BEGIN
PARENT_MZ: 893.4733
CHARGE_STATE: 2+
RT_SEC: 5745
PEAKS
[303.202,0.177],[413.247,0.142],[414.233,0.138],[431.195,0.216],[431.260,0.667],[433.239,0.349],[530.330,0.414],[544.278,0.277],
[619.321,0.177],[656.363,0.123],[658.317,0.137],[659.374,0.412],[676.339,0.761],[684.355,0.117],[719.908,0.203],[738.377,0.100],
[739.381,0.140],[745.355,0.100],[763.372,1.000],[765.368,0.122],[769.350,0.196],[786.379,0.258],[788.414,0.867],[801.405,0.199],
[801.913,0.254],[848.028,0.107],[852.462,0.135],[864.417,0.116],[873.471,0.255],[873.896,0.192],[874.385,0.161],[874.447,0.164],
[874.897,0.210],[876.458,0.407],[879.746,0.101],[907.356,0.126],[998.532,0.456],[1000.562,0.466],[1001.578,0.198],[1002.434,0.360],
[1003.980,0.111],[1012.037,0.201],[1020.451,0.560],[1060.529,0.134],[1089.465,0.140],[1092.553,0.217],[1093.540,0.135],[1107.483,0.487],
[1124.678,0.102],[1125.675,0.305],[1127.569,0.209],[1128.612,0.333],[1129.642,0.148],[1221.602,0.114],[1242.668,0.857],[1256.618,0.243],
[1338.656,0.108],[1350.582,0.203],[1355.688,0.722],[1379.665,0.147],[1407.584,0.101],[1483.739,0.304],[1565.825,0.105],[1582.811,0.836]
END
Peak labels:
303.202  y3 +VGK
431.260  y4 +Q
530.330  y5 +V
659.374  y6 +E
788.414  y7 +E
1000.562  y9 +IV
1128.612  y10 +Q
1242.668  y11 +N
801.405  y14(2+) +DMI
431.195  b4
544.278  b5 +I
658.317  b6 +N
786.379  b7 +Q
998.532  b9 +IV
1127.569  b10 +E
1256.618  b11 +E
1355.688  b12 +V
1483.739  b13 +Q
1582.811  b14 +V
413.247  y4-H2O
414.233  y4-NH3
769.350  b7-NH3
1338.656  b12-NH3
801.913  y14(2+) iso1
Interpretation: AIDMINQIVEEVQVGK
Conf.: 99%
Mods: none | Theoretical neutral mass: 1784.9342 Da | Share of listed intensity explained: 50% | Cleavages seen: 11 of 15 | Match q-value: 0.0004 | Measured neutral mass: 1784.932 Da | Stretches of unproven order: A1-I2, D3-M4, I8-V9, G15-K16

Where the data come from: Proteolysis: trypsin. Instrument and fragmentation method: LTQ Orbitrap Velos, CID.